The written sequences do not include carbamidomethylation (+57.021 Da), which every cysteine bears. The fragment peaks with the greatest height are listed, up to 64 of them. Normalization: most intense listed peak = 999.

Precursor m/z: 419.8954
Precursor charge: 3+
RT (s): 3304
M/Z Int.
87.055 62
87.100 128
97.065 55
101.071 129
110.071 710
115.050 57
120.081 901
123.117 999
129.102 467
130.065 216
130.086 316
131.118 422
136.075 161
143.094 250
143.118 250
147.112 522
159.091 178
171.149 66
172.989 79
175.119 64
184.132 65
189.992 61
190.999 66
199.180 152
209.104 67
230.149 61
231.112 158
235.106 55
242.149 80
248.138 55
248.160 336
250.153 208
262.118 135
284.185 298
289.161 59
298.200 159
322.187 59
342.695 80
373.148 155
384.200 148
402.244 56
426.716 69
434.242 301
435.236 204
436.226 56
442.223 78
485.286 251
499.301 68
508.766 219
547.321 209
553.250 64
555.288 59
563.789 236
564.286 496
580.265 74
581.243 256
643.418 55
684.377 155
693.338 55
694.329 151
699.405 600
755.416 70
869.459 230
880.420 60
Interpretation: IQFNAHIWTK
Certainty: almost certain, 99%
Lower-ranked matches: nothing close
Modifications: none
Precursor mass error: -1.8 ppm
Matched intensity: 52%
Backbone bonds with an ion: 8 of 9
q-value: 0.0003
Protein's organism: Mus musculus
Residues the ladder does not order: I1-Q2
Assignments:
147.11: y1
248.16: y2
434.24: y3
547.32: y4
684.38: y5
342.70: y5(2+)
755.42: y6
869.46: y7
435.24: y7(2+)
508.77: y8(2+)
242.15: b2
129.10: y1-H2O
130.09: y1-NH3
230.15: y2-H2O
426.72: y7-NH3(2+)
563.79: y9-H2O(2+)
564.29: y9-NH3(2+)
693.34: b6-H2O
694.33: b6-NH3
209.10: AH internal
262.12: FN internal
322.19: AHI internal
436.23: NAHI internal
87.06: immonium N
101.07: immonium Q
110.07: immonium H
120.08: immonium F
159.09: immonium W

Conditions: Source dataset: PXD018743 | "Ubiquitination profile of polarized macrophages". Sample organism: Mus musculus. The study profiles protein ubiquitination in mouse macrophages polarized by different stimuli. Macrophages treated with PBS (control), LPS (pro-inflammatory) or IL-4 (alternative stimulation) were subjected to ubiquitin-remnant (K-ε-GG) peptide enrichment and label-free LC-MS/MS, one run per condition. The protease here was trypsin. Measured on Q Exactive (HCD).